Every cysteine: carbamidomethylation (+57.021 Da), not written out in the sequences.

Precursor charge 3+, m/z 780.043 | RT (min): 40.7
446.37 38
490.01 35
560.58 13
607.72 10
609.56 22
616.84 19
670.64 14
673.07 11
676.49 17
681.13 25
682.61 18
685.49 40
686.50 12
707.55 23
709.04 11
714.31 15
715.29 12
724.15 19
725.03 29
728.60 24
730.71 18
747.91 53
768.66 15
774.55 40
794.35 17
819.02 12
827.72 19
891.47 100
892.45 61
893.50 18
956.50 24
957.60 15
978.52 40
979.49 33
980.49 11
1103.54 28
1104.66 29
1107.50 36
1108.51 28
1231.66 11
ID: KVLSQEPSSFQESPSTNTESR (confidence 90%)
Modifications: none; Calculated mass: 2337.1084 Da; Cleavages seen: 8 of 20; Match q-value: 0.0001; From protein: Chromodomain-helicase-DNA-binding protein 6 (CHD6, Q8TD26); Organism: Homo sapiens; Residues whose order the peaks leave open: K1-E6, P7-S9, T16-R21
Peak labels:
  707.55 y6
  794.35 y7
  891.47 y8
  446.37 y8++
  978.52 y9
  490.01 y9++
  1107.50 y10
  827.72 y15++
  685.49 b6
  956.50 b9
  1103.54 b10
  1231.66 b11
  681.13 b12++
  686.50 b6 13C
  892.45 y8 13C
  957.60 b9 13C
  1108.51 y10 13C

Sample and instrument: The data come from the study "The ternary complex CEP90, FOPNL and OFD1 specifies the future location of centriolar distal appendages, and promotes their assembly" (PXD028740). Taxon: Homo sapiens. Cleavage enzyme: trypsin. Acquisition: CID on Orbitrap Fusion. MS2 resolution: low (0.5 m/z tolerance).